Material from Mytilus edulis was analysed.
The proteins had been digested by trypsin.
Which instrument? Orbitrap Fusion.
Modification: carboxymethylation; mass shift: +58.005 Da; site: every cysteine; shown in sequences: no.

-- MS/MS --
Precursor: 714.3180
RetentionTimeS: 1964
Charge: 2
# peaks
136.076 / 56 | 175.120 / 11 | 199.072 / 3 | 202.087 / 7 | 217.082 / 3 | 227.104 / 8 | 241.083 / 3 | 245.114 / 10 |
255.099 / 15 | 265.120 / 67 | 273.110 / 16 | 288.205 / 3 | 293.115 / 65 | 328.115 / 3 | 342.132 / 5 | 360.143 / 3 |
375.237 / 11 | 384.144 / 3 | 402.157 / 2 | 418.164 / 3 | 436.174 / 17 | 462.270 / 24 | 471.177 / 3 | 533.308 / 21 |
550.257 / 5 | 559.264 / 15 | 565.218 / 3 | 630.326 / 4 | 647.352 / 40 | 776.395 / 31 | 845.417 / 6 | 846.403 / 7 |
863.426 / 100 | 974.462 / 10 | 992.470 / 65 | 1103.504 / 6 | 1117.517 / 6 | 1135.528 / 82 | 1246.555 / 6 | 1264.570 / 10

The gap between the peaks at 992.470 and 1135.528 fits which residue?
Taking the difference yields 143.058, in agreement with glutamate (E) with methylation, residue mass 143.058.

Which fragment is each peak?
175.120  y1
288.205  y2
375.237  y3
462.270  y4
533.308  y5
647.352  y6
776.395  y7
863.426  y8
992.470  y9
1135.528  y10
1264.570  y11
293.115  b2
436.174  b3
565.218  b4
630.326  y6-NH3
845.417  y8-H2O
846.403  y8-NH3
974.462  y9-H2O
1117.517  y10-H2O
559.264  y10-H2O++
1246.555  y11-H2O
418.164  b3-H2O
265.120  a2
199.072  int ES-H2O
217.082  int ES
245.114  int EE[+14.0157]-CO
255.099  int EE[+14.0157]-H2O
273.110  int EE[+14.0157]
342.132  int E[+14.0157]ES-H2O
360.143  int E[+14.0157]ES
136.076  Y immonium

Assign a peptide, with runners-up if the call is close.
* YEE[+14.0157]ESENASSLR (90%)

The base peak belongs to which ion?
Peak m/z 863.426 -> y8: the last 8 residues (SENASSLR), charge 1+.